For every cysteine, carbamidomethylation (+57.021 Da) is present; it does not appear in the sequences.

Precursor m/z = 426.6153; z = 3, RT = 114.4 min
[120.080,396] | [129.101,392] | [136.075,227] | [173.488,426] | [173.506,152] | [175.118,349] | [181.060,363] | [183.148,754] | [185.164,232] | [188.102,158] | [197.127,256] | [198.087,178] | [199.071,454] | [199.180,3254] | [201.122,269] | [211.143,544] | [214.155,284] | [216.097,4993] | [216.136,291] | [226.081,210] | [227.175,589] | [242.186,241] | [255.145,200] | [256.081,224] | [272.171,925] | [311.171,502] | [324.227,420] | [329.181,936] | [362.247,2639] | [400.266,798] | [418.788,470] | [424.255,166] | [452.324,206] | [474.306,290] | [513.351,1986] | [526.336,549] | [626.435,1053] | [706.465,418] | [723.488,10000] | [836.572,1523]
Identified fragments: 175.12 y1; 183.15 internal LP-CO; 188.10 internal SQ-CO; 198.09 internal SQ-H2O; 199.18 a2; 201.12 internal LS; 211.14 internal LP; 216.10 internal SQ; 227.18 b2; 242.19 internal LK; 255.15 y2-NH3; 272.17 y2; 311.17 internal LSQ-H2O; 324.23 internal LPI; 329.18 internal LSQ; 362.25 y6++; 400.27 y3; 418.79 y7++; 424.26 b4-H2O; 452.32 internal PILK; 474.31 y8-NH3++; 513.35 y4; 526.34 y9++; 626.44 y5; 706.47 y6-NH3; 723.49 y6; 836.57 y7
Candidates:
* LLSQLPILKPR, confident, 99%
PTMs: none | Elemental formula: C60H108N16O14 | Calculated monoisotopic mass: 1276.8231 Da | Precursor mass error: +0.8 ppm | Share of listed intensity explained: 90% | Organism: Mus musculus | Cleavage: one end was not made by the enzyme | Residues whose order the peaks leave open: S3-Q4

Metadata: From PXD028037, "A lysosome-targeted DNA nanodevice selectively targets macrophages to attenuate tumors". Source species: Mus musculus. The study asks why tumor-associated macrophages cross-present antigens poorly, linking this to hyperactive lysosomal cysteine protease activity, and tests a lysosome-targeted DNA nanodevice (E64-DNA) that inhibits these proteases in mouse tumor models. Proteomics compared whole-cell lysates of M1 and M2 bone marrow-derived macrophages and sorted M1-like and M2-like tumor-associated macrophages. Enzyme used for proteolysis: trypsin. Tandem mass spectra were obtained on Orbitrap Fusion Lumos by means of HCD fragmentation.